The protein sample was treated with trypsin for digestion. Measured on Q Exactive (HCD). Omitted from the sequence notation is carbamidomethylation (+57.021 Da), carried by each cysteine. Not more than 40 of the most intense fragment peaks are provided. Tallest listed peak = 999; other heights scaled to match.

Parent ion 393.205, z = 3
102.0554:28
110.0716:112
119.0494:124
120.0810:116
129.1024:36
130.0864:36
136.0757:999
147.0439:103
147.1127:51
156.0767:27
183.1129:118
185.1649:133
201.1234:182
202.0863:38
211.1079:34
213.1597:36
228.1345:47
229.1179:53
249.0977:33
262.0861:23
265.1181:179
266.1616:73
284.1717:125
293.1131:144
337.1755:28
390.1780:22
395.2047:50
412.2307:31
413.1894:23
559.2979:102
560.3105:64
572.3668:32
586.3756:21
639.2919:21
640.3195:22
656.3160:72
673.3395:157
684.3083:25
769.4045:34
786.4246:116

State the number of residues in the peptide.
A total of 9 residues.

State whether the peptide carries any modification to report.
None to report.

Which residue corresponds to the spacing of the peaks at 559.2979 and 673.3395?
Gap: 114.0416 | Match: asparagine (N) | Residue mass: 114.0429

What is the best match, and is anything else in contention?
1) YEVLNFQHK - high

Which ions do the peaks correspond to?
102.0554 is imm E, 110.0716 is imm H, 120.0810 is imm F, 129.1024 is y1-H2O+, 130.0864 is y1-NH3+, 136.0757 is imm Y, 147.1127 is y1+, 185.1649 is internal VL-CO, 201.1234 is internal EV-CO, 211.1079 is internal EV-H2O, 213.1597 is internal VL, 228.1345 is internal LN, 229.1179 is internal EV, 265.1181 is a2+, 266.1616 is y2-H2O+, 284.1717 is y2+, 293.1131 is b2+, 337.1755 is y5++, 390.1780 is internal NFQ, 395.2047 is y3-NH3+, 412.2307 is y3+, 559.2979 is y4+, 656.3160 is y5-NH3+, 673.3395 is y5+, 769.4045 is y6-NH3+, 786.4246 is y6+

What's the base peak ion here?
The m/z 136.0757 peak is imm Y, meaning the immonium ion of tyrosine.

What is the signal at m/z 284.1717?
Ion: y2+. m/z: 284.1717. Corresponds to the last 2 residues (HK), charge 1+.

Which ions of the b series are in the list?
b2.